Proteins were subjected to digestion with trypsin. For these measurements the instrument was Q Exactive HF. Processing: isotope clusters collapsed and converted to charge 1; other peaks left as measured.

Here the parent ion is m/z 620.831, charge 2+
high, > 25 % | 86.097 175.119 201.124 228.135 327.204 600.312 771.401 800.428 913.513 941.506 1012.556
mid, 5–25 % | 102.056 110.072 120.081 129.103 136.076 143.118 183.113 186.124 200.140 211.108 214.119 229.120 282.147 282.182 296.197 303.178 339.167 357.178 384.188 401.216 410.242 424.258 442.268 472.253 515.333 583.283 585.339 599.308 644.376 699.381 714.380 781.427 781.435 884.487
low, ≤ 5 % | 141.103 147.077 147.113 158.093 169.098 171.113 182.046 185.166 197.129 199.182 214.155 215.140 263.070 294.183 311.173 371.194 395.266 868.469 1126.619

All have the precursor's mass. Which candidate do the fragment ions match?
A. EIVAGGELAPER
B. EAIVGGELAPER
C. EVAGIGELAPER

Answer C: EVAGIGELAPER. Totals of matched b and y ions: 6 for A, 6 for B and 10 for C.

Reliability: firm, 99%
Fragment annotation: y7 (771.401) | internal VAG (228.135) | imm(L/I) (86.097) | a2 (201.124) | y1 (175.119) | y9 (941.506) | b3-H2O (282.147) | y5 (585.339) | y3 (401.216) | y4 (472.253) | b2-H2O (211.108) | b4-H2O (339.167) | b2 (229.120) | y8 (884.487) | y3-NH3 (384.188) | y6 (714.380) | b4 (357.178) | internal LAP (282.182) | internal VA-CO (143.118) | a1 (102.056) | internal GELA (371.194) | internal AP-CO (141.103) | internal AP (169.098) | internal VA (171.113) | y1-NH3 (158.093)